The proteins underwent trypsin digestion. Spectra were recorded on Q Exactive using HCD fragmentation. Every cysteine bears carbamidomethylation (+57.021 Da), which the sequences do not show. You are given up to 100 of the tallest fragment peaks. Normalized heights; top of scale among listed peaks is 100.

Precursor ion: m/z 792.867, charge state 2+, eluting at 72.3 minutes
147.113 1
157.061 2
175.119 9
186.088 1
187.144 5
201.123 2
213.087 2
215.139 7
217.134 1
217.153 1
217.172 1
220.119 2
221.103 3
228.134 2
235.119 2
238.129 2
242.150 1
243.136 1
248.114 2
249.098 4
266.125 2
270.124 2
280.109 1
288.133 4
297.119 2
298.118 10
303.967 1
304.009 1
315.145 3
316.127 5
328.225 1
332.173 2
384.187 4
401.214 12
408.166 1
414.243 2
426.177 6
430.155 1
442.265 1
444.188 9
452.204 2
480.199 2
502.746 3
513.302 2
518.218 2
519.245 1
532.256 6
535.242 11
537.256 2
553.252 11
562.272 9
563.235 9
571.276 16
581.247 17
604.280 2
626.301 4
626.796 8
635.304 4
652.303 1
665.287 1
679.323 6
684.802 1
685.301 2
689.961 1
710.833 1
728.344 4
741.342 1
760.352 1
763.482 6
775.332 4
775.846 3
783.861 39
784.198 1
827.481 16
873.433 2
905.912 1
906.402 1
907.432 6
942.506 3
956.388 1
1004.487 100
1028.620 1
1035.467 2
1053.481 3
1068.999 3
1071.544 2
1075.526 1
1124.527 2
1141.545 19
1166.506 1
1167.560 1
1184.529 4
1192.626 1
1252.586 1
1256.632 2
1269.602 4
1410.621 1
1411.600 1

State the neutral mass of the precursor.
1583.719 Da, i.e. (m/z − 1.00728) × 2.

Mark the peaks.
175.119 [y(1)], 401.214 [y(3)], 532.256 [y(4)], 679.323 [y(5)], 907.432 [y(7)], 1004.487 [y(8)], 502.746 [y(8)^2], 1141.545 [y(9)], 571.276 [y(9)^2], 1269.602 [y(10)], 635.304 [y(10)^2], 728.344 [y(11)^2], 316.127 [b(2)], 444.188 [b(3)], 581.247 [b(4)], 906.402 [b(7)], 1053.481 [b(8)], 1410.621 [b(11)], 384.187 [y(3)-17], 1124.527 [y(9)-17], 562.272 [y(9)-18^2], 1252.586 [y(10)-17], 626.301 [y(10)-18^2], 626.796 [y(10)-17^2], 298.118 [b(2)-18], 426.177 [b(3)-18], 563.235 [b(4)-18], 1035.467 [b(8)-18], 1166.506 [b(9)-18], 288.133 [a(2)], 553.252 [a(4)], 783.861 [prec-18^2], 213.087 [internal PD], 235.119 [internal HP], 238.129 [internal QH-28], 266.125 [internal QH], 315.145 [internal WQ], 452.204 [internal WQH], 604.280 [internal PDLFM]

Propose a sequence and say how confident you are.
  EWQHPDLFMPER, probability 99%
Likely also present: TLINAEDPPM[Oxidation]IVVR (2+, m/z 792.43): 215.139 [b(2)], 328.225 [b(3)], 442.265 [b(4)], 513.302 [b(5)], 827.481 [y(7)], 942.506 [y(8)], 1071.544 [y(9)], 1256.632 [y(11)]